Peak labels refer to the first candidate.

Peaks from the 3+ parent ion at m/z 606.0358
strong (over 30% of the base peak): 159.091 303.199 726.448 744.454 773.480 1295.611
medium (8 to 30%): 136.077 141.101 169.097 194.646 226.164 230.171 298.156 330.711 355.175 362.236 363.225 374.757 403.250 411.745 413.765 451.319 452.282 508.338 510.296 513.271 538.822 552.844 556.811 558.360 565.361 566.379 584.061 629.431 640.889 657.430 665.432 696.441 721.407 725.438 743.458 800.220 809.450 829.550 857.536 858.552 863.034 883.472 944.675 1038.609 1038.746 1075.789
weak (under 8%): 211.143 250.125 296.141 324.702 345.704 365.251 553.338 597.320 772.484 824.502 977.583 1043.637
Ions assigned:
451.319 → y1
226.164 → y1^2+
508.338 → y2
303.199 → y3^2+
773.480 → y5
362.236 → b1
558.360 → b3
657.430 → b4
744.454 → b5
857.536 → b6
1043.637 → b7
726.448 → b5-H2O
629.431 → a4
829.550 → a6
355.175 → int. WPA
159.091 → immonium W
Best candidate: (+304.21)-GPVVSLWPAPGK(+304.21) - 0.99
PTMs: a TMTpro tag on the N-terminus and a TMTpro tag on K12 | Formula: C74[13C]14H140N16[15N]4O20 | Error: -2.6 ppm | Bonds covered: 9 of 11 | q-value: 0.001 | Observed mass: 1815.086 Da | Order taken from the database: P2-V3, P8-A9

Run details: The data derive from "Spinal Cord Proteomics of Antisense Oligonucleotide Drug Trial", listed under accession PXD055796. The sample was prepared from Homo sapiens. Recorded for this sample: run type: fraction series; material: spinal cord tissue; extract: high-pH reversed-phase peptide fraction; fraction: 43. Digested with trypsin. Mass spectrometer Orbitrap Astral, fragmentation HCD.